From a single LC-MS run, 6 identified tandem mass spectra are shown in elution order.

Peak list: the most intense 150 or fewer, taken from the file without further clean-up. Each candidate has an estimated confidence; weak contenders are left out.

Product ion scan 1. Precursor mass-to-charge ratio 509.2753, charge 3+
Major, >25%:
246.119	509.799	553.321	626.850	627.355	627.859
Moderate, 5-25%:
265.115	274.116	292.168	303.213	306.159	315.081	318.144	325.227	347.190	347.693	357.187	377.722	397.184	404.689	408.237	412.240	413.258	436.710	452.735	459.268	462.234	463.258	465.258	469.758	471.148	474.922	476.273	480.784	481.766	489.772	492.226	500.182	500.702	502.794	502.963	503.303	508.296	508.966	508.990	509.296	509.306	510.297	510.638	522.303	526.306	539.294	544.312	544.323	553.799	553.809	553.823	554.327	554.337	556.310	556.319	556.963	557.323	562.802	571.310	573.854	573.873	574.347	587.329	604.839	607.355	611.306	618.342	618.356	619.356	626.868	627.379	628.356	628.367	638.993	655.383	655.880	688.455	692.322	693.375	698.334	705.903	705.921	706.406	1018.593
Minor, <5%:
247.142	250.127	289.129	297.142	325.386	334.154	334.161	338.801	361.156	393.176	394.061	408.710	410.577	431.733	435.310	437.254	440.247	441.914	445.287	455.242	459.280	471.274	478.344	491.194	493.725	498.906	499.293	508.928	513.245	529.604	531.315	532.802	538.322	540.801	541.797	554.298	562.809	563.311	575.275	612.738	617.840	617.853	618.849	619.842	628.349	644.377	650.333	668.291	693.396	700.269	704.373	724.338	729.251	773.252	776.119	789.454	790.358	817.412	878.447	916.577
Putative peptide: SWFTSTQEKKRK (confidence 99%)
Mods: none | Formula: C68H108N20O20 | Error: -0.5 ppm | Explained intensity: 31% | Bond coverage: 6 of 11 | Source protein: Protein jagunal homolog 1 (Jagn1, Q5XKN4)
Assignments:
m/z 303.213: y2
m/z 688.455: y5
m/z 459.280: y7++
m/z 502.794: y8++
m/z 553.321: y9++
m/z 626.850: y10++
m/z 274.116: b2
m/z 544.312: y9-H2O++
m/z 617.840: y10-H2O++
m/z 618.342: y10-NH3++
m/z 246.119: a2
m/z 553.823: y9++ isotope
m/z 554.327: y9++ 2nd isotope
m/z 618.849: y10-NH3++ isotope
m/z 619.356: y10-NH3++ 2nd isotope
m/z 627.355: y10++ isotope
m/z 627.859: y10++ 2nd isotope
m/z 628.356: y10++ 3rd isotope

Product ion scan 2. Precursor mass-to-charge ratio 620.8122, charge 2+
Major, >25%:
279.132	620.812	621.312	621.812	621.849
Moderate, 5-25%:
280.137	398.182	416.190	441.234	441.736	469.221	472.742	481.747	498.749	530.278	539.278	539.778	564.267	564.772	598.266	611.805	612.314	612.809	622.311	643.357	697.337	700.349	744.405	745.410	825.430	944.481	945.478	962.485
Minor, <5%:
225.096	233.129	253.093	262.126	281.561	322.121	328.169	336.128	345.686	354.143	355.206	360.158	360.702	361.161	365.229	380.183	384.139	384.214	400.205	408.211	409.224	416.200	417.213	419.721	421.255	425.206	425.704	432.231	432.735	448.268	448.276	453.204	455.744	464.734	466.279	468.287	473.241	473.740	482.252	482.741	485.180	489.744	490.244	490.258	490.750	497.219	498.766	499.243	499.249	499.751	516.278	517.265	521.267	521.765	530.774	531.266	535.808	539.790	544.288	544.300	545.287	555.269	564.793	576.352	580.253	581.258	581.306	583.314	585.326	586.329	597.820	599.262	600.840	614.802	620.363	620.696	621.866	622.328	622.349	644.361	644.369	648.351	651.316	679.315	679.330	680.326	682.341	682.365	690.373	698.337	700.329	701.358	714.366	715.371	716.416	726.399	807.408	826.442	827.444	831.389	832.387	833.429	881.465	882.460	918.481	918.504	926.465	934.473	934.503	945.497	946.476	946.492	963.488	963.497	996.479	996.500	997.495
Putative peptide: IMDHTVKHPY (confidence 99%)
Mods: none | Formula: C56H85N15O15S | Error: +2.3 ppm | Explained intensity: 71% | Bond coverage: 9 of 9 | Source protein: Carboxypeptidase A1 (Cpa1, Q7TPZ8)
Assignments:
m/z 279.132: y2
m/z 416.190: y3
m/z 544.288: y4
m/z 643.357: y5
m/z 744.405: y6
m/z 881.465: y7
m/z 441.234: y7++
m/z 996.500: y8
m/z 498.749: y8++
m/z 564.267: y9++
m/z 360.158: b3
m/z 497.219: b4
m/z 598.266: b5
m/z 697.337: b6
m/z 825.430: b7
m/z 962.485: b8
m/z 481.747: b8++
m/z 530.278: b9++
m/z 398.182: y3-H2O
m/z 726.399: y6-H2O
m/z 432.231: y7-H2O++
m/z 489.744: y8-H2O++
m/z 555.269: y9-H2O++
m/z 580.253: b5-H2O
m/z 679.330: b6-H2O
m/z 807.408: b7-H2O
m/z 944.481: b8-H2O
m/z 472.742: b8-H2O++
m/z 521.267: b9-H2O++
m/z 521.765: b9-NH3++
m/z 469.221: a4
m/z 611.805: prec-H2O++
m/z 620.812: prec++
m/z 253.093: internal-DH
m/z 336.128: internal-DHT-H2O
m/z 354.143: internal-DHT
m/z 365.229: internal-VKH
m/z 466.279: internal-HTVK
m/z 485.180: internal-MDHT
m/z 280.137: y2 isotope
m/z 432.735: y7-H2O++ isotope
m/z 473.241: b8-H2O++ isotope
m/z 473.740: b8-H2O++ 2nd isotope
m/z 482.252: b8++ isotope
m/z 490.244: y8-H2O++ isotope
m/z 490.750: y8-H2O++ 2nd isotope
m/z 499.249: y8++ isotope
m/z 499.751: y8++ 2nd isotope
m/z 545.287: y4 isotope
m/z 564.772: y9++ isotope
m/z 581.258: b5-H2O isotope
m/z 621.312: prec++ isotope
m/z 621.812: prec++ 2nd isotope
m/z 622.311: prec++ 3rd isotope
m/z 644.361: y5 isotope
m/z 698.337: b6 isotope
m/z 745.410: y6 isotope
m/z 945.478: b8-H2O isotope
m/z 946.476: b8-H2O 2nd isotope
m/z 963.488: b8 isotope
m/z 963.497: b8 isotope

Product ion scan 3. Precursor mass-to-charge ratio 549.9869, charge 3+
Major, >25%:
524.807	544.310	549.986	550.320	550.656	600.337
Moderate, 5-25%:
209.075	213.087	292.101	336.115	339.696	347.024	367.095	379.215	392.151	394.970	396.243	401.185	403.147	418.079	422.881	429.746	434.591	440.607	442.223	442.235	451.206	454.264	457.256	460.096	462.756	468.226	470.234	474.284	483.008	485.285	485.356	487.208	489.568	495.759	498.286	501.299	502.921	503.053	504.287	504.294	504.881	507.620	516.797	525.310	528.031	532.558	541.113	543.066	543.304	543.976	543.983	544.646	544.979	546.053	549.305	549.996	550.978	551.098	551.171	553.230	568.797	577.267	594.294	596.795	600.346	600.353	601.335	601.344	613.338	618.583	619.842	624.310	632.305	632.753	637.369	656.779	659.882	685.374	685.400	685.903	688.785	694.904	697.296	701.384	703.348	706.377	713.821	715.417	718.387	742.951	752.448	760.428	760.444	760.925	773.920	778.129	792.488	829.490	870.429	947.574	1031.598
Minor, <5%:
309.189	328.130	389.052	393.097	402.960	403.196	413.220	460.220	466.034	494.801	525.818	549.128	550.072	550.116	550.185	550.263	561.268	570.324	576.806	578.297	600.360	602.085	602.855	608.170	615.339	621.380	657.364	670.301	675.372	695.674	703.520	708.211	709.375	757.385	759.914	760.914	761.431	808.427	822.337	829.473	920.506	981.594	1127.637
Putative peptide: KTKYNALKTPDKLQ (confidence 90%)
Mods: none | Formula: C74H126N20O22 | Error: +2.0 ppm | Explained intensity: 22% | Bond coverage: 7 of 13
Assignments:
m/z 600.337: y5
m/z 701.384: y6
m/z 829.490: y7
m/z 1127.637: y10
m/z 760.428: y13++
m/z 706.377: b6
m/z 947.574: b8
m/z 474.284: b8++
m/z 524.807: b9++
m/z 694.904: b12++
m/z 504.287: b4-NH3
m/z 1031.598: b9-NH3
m/z 685.903: b12-H2O++
m/z 543.983: prec-H2O+++
m/z 544.310: prec-NH3+++
m/z 549.986: prec+++
m/z 454.264: internal-PDKL
m/z 525.310: b9++ isotope
m/z 544.646: prec-NH3+++ isotope
m/z 544.979: prec-NH3+++ 2nd isotope
m/z 760.925: y13++ isotope
m/z 761.431: y13++ 2nd isotope

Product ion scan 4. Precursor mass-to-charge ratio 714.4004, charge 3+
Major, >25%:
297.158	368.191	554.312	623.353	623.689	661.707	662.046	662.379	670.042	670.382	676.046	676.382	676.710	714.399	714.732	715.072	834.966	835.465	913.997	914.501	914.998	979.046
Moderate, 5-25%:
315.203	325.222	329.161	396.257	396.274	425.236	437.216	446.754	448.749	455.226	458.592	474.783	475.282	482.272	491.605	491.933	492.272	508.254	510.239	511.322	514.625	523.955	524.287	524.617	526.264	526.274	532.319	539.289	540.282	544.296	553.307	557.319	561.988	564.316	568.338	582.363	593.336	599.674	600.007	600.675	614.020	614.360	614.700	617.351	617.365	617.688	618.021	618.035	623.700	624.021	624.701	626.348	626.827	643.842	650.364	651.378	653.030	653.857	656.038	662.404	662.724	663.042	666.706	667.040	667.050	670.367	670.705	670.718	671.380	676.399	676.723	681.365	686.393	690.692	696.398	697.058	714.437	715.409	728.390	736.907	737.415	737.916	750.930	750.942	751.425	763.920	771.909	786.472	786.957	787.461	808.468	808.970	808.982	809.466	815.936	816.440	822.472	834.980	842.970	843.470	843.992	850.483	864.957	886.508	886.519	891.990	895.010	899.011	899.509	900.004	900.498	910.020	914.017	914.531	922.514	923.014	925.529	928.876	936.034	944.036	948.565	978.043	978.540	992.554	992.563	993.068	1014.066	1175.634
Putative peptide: SAPAQAPKGAQAPKGAQAPVKAP (confidence 90%)
Mods: none | Formula: C94H157N29O28 | Error: +1.9 ppm | Explained intensity: 28% | Bond coverage: 9 of 22 | Source protein: Large ribosomal subunit protein eL29 (Rpl29, P47915)
Assignments:
m/z 315.203: y3
m/z 511.322: y5
m/z 582.363: y6
m/z 532.319: y11++
m/z 808.468: y17++
m/z 843.992: y18++
m/z 661.707: y21+++
m/z 455.226: b5
m/z 526.264: b6
m/z 1175.634: b13
m/z 815.936: b18++
m/z 913.997: b20++
m/z 978.043: b21++
m/z 623.353: y13-NH3++
m/z 751.425: y16-NH3++
m/z 437.216: b5-H2O
m/z 508.254: b6-H2O
m/z 643.842: b14-NH3++
m/z 771.909: b17-NH3++
m/z 714.399: prec+++
m/z 662.046: y21+++ isotope
m/z 662.379: y21+++ 2nd isotope
m/z 714.732: prec+++ isotope
m/z 715.072: prec+++ 2nd isotope
m/z 715.409: prec+++ 3rd isotope
m/z 808.970: y17++ isotope
m/z 809.466: y17++ 2nd isotope
m/z 816.440: b18++ isotope
m/z 978.540: b21++ isotope

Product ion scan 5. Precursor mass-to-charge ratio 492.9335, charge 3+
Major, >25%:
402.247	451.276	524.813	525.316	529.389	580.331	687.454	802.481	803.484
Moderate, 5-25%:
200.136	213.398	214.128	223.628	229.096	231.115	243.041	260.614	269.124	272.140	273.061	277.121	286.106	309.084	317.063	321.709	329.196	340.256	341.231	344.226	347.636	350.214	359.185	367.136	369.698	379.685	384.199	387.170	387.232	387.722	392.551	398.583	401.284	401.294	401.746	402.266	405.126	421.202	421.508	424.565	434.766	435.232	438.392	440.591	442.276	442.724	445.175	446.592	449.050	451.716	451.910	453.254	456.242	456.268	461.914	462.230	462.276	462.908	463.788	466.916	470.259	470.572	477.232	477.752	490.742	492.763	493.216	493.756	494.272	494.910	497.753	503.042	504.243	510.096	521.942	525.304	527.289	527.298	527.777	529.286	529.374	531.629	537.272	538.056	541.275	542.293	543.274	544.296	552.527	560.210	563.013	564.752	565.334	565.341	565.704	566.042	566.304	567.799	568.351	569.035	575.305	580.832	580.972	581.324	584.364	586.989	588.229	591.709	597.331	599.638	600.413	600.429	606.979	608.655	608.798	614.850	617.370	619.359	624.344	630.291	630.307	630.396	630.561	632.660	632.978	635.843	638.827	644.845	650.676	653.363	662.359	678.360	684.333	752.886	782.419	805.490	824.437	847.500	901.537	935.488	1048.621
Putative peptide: GNEQFVDSAKIIR (confidence 99%)
Mods: none | Formula: C64H105N19O21 | Error: +3.7 ppm | Explained intensity: 25% | Bond coverage: 8 of 12 | Source protein: Anionic trypsin-2 (Prss2, P07146)
Assignments:
m/z 401.284: y3
m/z 529.389: y4
m/z 600.429: y5
m/z 687.454: y6
m/z 344.226: y6++
m/z 802.481: y7
m/z 401.746: y7++
m/z 901.537: y8
m/z 451.276: y8++
m/z 1048.621: y9
m/z 524.813: y9++
m/z 653.363: y11++
m/z 442.276: y8-H2O++
m/z 580.331: y10-NH3++
m/z 644.845: y11-NH3++
m/z 504.243: internal-EQFV
m/z 525.316: y9++ isotope
m/z 580.832: y10-NH3++ isotope
m/z 803.484: y7 isotope

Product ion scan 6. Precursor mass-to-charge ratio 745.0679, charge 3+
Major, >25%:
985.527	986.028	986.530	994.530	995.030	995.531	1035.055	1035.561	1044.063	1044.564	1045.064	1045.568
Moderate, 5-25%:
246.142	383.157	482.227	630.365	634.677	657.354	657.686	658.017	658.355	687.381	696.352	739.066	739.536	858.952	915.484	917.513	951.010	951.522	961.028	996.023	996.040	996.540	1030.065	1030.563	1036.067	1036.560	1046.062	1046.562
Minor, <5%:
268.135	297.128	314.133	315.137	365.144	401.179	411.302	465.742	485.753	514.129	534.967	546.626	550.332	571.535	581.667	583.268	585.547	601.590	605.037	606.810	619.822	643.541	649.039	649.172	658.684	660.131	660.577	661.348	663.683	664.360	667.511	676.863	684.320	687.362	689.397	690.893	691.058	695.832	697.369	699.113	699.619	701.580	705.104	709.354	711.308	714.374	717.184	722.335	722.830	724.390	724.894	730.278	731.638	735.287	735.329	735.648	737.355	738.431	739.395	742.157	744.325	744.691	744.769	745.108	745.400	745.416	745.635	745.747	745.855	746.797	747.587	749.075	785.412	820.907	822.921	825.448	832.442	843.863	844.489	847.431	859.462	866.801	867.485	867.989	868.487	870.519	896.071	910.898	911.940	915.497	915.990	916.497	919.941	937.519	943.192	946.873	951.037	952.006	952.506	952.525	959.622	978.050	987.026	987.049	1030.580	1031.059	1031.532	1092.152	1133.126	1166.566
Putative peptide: DPTSVTLKPMEIRTFLASVQ (confidence 90%)
Mods: none | Formula: C99H165N25O31S | Error: -0.2 ppm | Explained intensity: 63% | Bond coverage: 9 of 19 | Source protein: Lysosomal alpha-mannosidase (Man2b1, O09159)
Assignments:
m/z 246.142: y2
m/z 664.360: y6
m/z 867.485: y15++
m/z 314.133: b3
m/z 714.374: b7
m/z 785.412: b14++
m/z 858.952: b15++
m/z 915.497: b16++
m/z 951.010: b17++
m/z 994.530: b18++
m/z 1044.063: b19++
m/z 687.362: y12-H2O++
m/z 383.157: b4-H2O
m/z 482.227: b5-H2O
m/z 583.268: b6-H2O
m/z 696.352: b7-H2O
m/z 825.448: b8-NH3
m/z 985.527: b18-H2O++
m/z 986.028: b18-NH3++
m/z 1035.055: b19-H2O++
m/z 739.066: prec-H2O+++
m/z 739.395: prec-H2O+++ isotope
m/z 867.989: y15++ isotope
m/z 868.487: y15++ 2nd isotope
m/z 986.530: b18-NH3++ isotope
m/z 987.026: b18-NH3++ 2nd isotope
m/z 995.030: b18++ isotope
m/z 995.531: b18++ 2nd isotope
m/z 996.023: b18++ 3rd isotope
m/z 996.040: b18++ 3rd isotope
m/z 1035.561: b19-H2O++ isotope
m/z 1036.067: b19-H2O++ 2nd isotope
m/z 1036.560: b19-H2O++ 3rd isotope
m/z 1044.564: b19++ isotope
m/z 1045.064: b19++ 2nd isotope
m/z 1045.568: b19++ 3rd isotope

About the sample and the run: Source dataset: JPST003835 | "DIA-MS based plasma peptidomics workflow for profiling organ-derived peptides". This sample is of Mus musculus origin. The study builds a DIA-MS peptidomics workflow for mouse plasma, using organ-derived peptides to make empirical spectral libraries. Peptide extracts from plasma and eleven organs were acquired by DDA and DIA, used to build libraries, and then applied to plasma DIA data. Conditions of this sample: material: pancreas; extract: endogenous peptide extract. The peptides under study were measured in the absence of a protease digestion step. Instrument: timsTOF HT.